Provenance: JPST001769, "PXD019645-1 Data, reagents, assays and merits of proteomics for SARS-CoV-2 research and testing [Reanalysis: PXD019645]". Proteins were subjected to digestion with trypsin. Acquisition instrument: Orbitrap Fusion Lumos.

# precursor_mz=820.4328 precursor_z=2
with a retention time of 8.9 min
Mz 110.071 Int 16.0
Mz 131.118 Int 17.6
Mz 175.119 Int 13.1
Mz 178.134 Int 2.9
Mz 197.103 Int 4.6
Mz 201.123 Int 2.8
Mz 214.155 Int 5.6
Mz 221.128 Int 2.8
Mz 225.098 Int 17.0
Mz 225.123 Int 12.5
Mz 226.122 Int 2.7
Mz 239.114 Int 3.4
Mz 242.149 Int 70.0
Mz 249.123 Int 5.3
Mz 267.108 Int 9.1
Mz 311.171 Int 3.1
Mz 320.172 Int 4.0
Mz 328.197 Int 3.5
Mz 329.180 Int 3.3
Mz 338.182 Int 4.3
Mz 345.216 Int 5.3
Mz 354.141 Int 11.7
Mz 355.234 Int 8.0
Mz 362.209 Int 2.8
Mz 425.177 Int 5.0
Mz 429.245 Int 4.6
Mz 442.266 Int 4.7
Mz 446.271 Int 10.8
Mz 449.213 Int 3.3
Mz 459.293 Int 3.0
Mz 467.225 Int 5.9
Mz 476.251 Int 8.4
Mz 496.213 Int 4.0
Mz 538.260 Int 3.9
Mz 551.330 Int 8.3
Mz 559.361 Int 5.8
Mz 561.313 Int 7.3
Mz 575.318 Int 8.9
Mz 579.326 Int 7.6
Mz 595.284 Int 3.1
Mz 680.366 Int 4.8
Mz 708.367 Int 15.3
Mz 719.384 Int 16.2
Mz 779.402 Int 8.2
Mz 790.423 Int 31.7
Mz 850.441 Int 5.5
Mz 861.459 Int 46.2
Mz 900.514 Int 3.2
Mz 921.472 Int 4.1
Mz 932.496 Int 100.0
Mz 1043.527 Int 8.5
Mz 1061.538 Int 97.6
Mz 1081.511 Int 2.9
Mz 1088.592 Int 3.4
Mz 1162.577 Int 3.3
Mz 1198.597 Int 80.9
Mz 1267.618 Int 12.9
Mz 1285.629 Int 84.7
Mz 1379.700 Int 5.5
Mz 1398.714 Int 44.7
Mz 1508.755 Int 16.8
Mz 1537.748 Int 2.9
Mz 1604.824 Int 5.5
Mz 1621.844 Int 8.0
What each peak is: y1 +R (175.119), y4 +TGL (446.271), y5 +I (559.361), y6 +C[+57.0215] (719.384), y7 +A (790.423), y8 +A (861.459), y9 +A (932.496), y10 +E (1061.538), y11 +H (1198.597), y12 +S (1285.629), y13 +I (1398.714), b2 +LQ (242.149), b3 +I (355.234), b4 +S (442.266), b5 +H (579.326), b6 +E (708.367), b7 +A (779.402), b8 +A (850.441), b9 +A (921.472), b10 +C[+57.0215] (1081.511), y3-NH3 (328.197), y4-NH3 (429.245), y10-H2O (1043.527), y12-H2O (1267.618), y14-H2O (1508.755), b2-NH3 (225.123), b5-H2O (561.313), a2 (214.155), a5 (551.330), SH-CO internal (197.103), IS internal (201.123), SH internal (225.098), HE-CO internal (239.114), HE internal (267.108), QIS-H2O internal (311.171), ISH-H2O internal (320.172), QIS internal (329.180), ISH internal (338.182), SHE internal (354.141), SHEA internal (425.177), ISHE internal (467.225), immonium H (110.071)
Proposed peptides:
* LQISHEAAAC[+57.0215]ITGLR (very strong)
PTMs: carbamidomethylation on C10; Cleavages seen: 11 of 14; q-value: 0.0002; Observed mass: 1638.851 Da